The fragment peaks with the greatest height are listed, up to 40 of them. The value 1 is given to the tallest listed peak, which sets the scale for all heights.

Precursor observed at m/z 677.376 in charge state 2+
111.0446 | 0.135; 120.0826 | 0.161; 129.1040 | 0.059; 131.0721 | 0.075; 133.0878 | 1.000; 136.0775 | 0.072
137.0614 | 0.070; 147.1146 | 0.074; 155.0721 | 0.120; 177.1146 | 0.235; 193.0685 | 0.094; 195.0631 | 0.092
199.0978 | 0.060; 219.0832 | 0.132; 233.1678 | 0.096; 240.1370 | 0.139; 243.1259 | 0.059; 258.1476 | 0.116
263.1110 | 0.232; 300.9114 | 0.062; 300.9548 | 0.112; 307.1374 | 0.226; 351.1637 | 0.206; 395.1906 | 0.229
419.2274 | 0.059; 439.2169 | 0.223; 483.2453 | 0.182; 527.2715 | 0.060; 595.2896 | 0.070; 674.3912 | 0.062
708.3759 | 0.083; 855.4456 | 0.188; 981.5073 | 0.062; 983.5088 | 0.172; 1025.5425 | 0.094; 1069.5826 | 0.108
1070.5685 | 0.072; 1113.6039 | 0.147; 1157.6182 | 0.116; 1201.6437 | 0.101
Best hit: GSILQFIEQYR
Match confidence: 0.99
Mods: none
Formula: C62H96N16O18
Calculated monoisotopic mass: 1352.7089 Da
Cleavages seen: 5 of 10
Protein match: Glutamate--tRNA ligase (gltX, A0AAW8RAL4)
Location: 260-270
Protein's organism: Carnobacterium divergens
Neutral mass: 1352.737 Da
Specificity: one end was not made by the enzyme
Residues the ladder does not order: G1-I3, E8-R11
Peak identities:
120.0826: imm. F
136.0775: imm. Y
240.1370: b3-H2O
258.1476: b3
595.2896: y4
708.3759: y5
855.4456: y6
983.5088: y7

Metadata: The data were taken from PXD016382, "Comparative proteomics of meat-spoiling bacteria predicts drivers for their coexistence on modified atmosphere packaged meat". Enzyme: trypsin. Run on Q Exactive HF-X, fragmented with HCD.